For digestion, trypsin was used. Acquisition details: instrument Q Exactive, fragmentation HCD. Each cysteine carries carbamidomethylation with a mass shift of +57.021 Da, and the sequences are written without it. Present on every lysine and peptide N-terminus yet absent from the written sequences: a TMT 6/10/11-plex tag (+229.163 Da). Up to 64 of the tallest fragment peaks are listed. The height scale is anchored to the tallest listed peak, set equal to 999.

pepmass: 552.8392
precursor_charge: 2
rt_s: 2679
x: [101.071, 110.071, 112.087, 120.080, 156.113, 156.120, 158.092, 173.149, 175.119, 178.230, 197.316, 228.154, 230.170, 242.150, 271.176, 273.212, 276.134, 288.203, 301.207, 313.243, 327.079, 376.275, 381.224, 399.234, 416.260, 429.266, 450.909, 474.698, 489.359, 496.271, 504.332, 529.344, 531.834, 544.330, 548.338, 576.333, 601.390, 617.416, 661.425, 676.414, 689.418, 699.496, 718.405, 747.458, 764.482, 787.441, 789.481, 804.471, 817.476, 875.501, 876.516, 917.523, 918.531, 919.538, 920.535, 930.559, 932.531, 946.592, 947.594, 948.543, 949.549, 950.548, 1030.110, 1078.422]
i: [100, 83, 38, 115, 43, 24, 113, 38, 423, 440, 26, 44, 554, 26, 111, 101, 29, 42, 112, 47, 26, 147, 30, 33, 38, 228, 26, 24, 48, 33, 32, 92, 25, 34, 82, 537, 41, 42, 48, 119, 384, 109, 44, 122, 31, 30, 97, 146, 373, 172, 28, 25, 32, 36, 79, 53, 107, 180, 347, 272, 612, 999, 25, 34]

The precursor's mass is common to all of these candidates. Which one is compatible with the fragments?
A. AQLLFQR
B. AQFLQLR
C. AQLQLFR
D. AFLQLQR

Answer: B

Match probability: 99%
Fragment matches:
| m/z | ion |
|---|---|
| 101.07 | imm. Q |
| 112.09 | imm. R-17 |
| 120.08 | imm. F |
| 158.09 | y1-17 |
| 175.12 | y1 |
| 230.17 | tag ion |
| 271.18 | y2-17 |
| 273.21 | a1 |
| 288.20 | y2 |
| 301.21 | b1 |
| 399.23 | y3-17 |
| 416.26 | y3 |
| 429.27 | b2 |
| 529.34 | y4 |
| 544.33 | prec-17^2 |
| 548.34 | a3 |
| 576.33 | b3 |
| 661.43 | a4 |
| 676.41 | y5 |
| 689.42 | b4 |
| 787.44 | y6-17 |
| 789.48 | a5 |
| 804.47 | y6 |
| 817.48 | b5 |
| 930.56 | b6 |